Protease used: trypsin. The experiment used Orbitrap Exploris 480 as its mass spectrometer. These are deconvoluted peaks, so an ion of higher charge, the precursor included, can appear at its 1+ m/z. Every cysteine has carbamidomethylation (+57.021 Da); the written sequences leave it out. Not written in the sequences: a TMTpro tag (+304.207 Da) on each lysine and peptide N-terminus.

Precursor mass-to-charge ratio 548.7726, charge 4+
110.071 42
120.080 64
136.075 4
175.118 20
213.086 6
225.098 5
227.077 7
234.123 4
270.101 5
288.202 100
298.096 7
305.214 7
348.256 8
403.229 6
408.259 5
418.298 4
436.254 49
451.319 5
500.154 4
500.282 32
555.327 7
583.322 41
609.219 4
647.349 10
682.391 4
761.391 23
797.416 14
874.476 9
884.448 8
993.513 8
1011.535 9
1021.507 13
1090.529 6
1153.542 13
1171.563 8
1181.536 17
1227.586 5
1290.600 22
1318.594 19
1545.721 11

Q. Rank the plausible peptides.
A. {"MFVDSHCHINFPDLR": 0.99}

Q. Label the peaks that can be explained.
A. 110.07 (immonium H) | 120.08 (immonium F) | 175.12 (y1) | 213.09 (int. PD) | 225.10 (int. SH) | 270.10 (int. HC-CO) | 288.20 (y2) | 298.10 (int. HC) | 305.21 (whole tag) | 403.23 (y3) | 408.26 (a1) | 436.25 (b1) | 500.15 (int. DSHC) | 500.28 (y4) | 555.33 (a2) | 583.32 (b2) | 647.35 (y5) | 682.39 (b3) | 761.39 (y6) | 797.42 (b4) | 874.48 (y7) | 884.45 (b5) | 993.51 (a6) | 1011.54 (y8) | 1021.51 (b6) | 1153.54 (a7) | 1171.56 (y9) | 1181.54 (b7) | 1290.60 (a8) | 1318.59 (b8) | 1545.72 (b10)

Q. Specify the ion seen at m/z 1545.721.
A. m/z 1545.721: b10, the first 10 residues (MFVDSHCHIN), charge 1+.

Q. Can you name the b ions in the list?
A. b1, b2, b3, b4, b5, b6, b7, b8 and b10.